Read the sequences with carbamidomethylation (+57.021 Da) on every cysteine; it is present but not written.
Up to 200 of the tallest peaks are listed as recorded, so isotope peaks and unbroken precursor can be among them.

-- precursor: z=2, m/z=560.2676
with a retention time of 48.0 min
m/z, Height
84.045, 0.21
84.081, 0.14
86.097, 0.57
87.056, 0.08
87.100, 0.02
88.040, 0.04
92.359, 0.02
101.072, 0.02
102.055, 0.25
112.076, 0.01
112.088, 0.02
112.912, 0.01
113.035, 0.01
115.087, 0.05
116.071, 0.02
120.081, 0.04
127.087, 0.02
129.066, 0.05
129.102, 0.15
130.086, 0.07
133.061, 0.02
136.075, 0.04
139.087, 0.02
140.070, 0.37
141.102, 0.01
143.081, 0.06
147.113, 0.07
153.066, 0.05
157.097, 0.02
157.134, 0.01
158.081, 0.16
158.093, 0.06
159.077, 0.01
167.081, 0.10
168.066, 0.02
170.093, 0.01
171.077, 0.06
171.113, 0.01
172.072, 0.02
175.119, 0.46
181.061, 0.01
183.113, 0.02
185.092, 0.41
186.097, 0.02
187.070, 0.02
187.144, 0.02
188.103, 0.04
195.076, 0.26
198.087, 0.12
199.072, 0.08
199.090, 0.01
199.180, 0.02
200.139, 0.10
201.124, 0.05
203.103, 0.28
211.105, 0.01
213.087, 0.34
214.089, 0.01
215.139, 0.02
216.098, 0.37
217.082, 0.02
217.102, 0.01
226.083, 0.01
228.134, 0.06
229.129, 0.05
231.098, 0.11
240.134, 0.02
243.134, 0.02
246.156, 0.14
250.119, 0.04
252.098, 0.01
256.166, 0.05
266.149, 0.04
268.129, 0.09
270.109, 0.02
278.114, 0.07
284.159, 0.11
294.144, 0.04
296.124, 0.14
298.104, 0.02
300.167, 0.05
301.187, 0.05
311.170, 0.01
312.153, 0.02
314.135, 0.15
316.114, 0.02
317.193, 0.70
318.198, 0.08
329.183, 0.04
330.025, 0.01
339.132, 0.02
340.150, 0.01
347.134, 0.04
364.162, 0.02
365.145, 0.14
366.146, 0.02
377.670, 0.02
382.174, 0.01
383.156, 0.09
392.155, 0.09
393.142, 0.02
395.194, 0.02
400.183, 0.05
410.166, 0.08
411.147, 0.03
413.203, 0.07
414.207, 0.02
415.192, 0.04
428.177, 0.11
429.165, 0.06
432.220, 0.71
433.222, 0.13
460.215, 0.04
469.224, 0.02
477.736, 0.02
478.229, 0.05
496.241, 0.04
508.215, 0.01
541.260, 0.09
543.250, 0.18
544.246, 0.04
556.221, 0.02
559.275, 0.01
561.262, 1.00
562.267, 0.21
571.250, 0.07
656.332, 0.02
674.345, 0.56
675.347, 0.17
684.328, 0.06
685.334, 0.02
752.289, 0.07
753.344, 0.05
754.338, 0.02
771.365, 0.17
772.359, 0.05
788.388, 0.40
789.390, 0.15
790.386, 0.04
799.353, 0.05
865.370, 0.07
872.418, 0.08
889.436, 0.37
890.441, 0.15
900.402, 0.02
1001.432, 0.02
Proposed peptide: ETTNLEDAAR
Match confidence: very strong, 99%
Mods: none; Molecular formula: C44H74N14O20; Share of listed intensity explained: 58%; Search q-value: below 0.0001; Neutral mass: 1118.521 Da
Peak annotations:
ion	m/z
imm E-18	84.045
imm L/I	86.097
imm N	87.056
imm L/I+i	87.100
imm D	88.040
a1	102.055
imm R-17	112.088
internal AA-28	115.087
internal AA	143.081
y1-17	158.093
internal DA-28	159.077
y1	175.119
internal DA	187.070
internal TN-28	188.103
internal TN-18	198.087
internal TN-18+i	199.090
internal NL-28	200.139
a2	203.103
b2-18	213.087
b2-18+i	214.089
internal LE-28	215.139
internal TN	216.098
internal TN+i	217.102
internal NL	228.134
y2-17	229.129
b2	231.098
internal LE	243.134
y2	246.156
internal EDA-18	298.104
y3-17	300.167
internal TNL-18	311.170
b3-18	314.135
internal EDA	316.114
y3	317.193
y3+i	318.198
internal TNL	329.183
y4-18	414.207
y4-17	415.192
b4-18	428.177
b4-17	429.165
y4	432.220
y4+i	433.222
b5-18	541.260
y5-18	543.250
y6-18	656.332
y6	674.345
y6+i	675.347
y7-17	771.365
y7	788.388
y7+i	789.390
y7+2i	790.386
y8-17	872.418
y8	889.436
y8+i	890.441

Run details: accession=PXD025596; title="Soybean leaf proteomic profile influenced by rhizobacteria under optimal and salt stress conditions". Organism: Glycine max. Leaf protein extracted with a plant total protein kit after methanol/acetone washes, tryptic digestion, shotgun LC-MS/MS on Orbitrap, Mascot search against soybean RefSeq. Experimental condition: material: leaf; setting: growth chamber, vermiculite; time: 28 days after planting. Digestion protease: trypsin. These spectra were measured on Q Exactive HF.